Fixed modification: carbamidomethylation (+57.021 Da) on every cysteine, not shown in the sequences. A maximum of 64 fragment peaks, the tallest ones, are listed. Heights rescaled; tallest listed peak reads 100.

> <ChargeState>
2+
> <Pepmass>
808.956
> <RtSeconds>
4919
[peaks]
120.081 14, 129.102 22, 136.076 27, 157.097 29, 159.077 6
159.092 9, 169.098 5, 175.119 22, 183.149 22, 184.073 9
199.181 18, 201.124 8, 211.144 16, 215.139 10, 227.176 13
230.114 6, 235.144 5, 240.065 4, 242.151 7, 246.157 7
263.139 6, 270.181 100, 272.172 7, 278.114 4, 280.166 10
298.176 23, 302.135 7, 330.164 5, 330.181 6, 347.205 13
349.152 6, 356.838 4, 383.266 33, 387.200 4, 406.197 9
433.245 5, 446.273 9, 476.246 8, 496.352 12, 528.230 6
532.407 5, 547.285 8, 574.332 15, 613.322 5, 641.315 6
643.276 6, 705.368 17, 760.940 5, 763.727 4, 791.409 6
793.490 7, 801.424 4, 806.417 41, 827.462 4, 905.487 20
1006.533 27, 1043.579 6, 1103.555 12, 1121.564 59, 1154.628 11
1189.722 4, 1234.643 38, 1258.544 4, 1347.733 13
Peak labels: 175.119 -> y1 +R, 246.157 -> y2 +A, 347.205 -> y3 +T, 446.273 -> y4 +V, 574.332 -> y5 +Q, 705.368 -> y6 +M, 806.417 -> y7 +T, 905.487 -> y8 +V, 1006.533 -> y9 +T, 1121.564 -> y10 +D, 1234.643 -> y11 +L, 1347.733 -> y12 +L, 157.097 -> b1 +[Carbamyl]-L, 270.181 -> b2 +L, 383.266 -> b3 +L, 496.352 -> b4 +L, 1043.579 -> b9, 330.181 -> y3-17, 1103.555 -> y10-18, 793.490 -> b7-18, 1154.628 -> b10-17, 129.102 -> a1, 199.181 -> internal LL-28, 201.124 -> internal TV, 227.176 -> internal LL, 330.164 -> internal LDT
Potential peptides:
#1 [Carbamyl]-LLLLDTVTMQVTAR [99%]
Modified residues: carbamylation on the N-terminus
Monoisotopic mass: 1615.8967 Da
Backbone bonds with an ion: 13 of 13
From protein: Coatomer subunit gamma-1 (COPG1, Q9Y678)
Species: Homo sapiens
Stretches of unproven order: none

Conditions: Sampled organism(s): Homo sapiens. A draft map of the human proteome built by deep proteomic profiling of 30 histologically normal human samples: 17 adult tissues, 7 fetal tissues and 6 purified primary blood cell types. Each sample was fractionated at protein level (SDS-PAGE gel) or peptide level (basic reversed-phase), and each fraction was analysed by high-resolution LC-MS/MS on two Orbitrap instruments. Conditions of this sample: clinical group: histologically normal; time: adult; material: CD4+ T cells; extract: basic reversed-phase peptide fractionation; method: basic reversed-phase fractionation, LTQ Orbitrap Elite; fraction: 04. Cleavage enzyme: trypsin. The fragments were produced by HCD.